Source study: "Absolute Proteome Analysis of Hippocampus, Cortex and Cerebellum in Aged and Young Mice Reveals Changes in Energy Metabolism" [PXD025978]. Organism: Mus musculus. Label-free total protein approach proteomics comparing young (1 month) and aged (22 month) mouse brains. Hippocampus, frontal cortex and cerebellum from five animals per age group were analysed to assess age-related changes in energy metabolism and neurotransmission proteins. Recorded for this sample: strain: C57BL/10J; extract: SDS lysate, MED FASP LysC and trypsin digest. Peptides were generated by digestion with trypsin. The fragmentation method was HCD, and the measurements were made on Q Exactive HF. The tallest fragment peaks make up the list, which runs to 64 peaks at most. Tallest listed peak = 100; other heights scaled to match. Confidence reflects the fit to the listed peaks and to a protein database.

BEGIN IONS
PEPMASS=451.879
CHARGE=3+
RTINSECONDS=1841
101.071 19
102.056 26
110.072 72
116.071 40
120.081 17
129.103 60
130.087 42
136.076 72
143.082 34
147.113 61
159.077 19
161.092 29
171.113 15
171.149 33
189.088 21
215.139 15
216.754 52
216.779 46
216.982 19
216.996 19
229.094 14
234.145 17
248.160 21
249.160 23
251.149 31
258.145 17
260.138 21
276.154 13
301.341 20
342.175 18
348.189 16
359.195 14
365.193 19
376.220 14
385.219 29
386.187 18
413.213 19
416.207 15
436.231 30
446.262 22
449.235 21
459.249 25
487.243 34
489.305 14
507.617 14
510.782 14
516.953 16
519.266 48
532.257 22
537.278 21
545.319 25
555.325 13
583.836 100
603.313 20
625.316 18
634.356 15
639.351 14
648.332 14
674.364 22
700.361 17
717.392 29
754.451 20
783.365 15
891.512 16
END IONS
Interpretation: RDLM(+15.99)ACAQTGSGK (fairly confident)
Chemical formula: C52H92N18O20S2
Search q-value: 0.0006
Identified fragments: 101.07 -> immonium Q, 129.10 -> y1-H2O, 130.09 -> y1-NH3, 147.11 -> y1, 348.19 -> y4, 385.22 -> b3, 449.24 -> y5, 532.26 -> b4, 648.33 -> y7